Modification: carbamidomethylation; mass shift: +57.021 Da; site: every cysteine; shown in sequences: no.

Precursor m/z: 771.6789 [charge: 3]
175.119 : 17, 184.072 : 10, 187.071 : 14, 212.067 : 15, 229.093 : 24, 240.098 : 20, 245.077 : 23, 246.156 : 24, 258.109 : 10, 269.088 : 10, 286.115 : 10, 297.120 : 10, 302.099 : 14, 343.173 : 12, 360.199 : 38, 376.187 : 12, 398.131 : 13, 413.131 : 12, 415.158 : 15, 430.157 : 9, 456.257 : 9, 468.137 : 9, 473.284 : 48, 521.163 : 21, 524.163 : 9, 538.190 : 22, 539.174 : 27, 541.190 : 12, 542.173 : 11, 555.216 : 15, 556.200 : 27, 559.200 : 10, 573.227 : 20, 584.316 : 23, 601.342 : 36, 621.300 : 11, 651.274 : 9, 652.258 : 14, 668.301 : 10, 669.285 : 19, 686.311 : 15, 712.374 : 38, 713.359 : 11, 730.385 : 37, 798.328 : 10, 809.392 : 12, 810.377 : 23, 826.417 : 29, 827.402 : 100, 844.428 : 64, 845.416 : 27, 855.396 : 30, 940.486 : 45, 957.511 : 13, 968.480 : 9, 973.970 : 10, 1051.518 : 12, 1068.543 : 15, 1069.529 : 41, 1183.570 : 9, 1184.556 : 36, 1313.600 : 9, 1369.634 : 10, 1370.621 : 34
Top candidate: no reliable match

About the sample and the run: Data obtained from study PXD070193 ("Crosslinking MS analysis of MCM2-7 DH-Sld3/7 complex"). The sample originates from Saccharomyces cerevisiae. Protease: trypsin. Acquired on Orbitrap Fusion Lumos.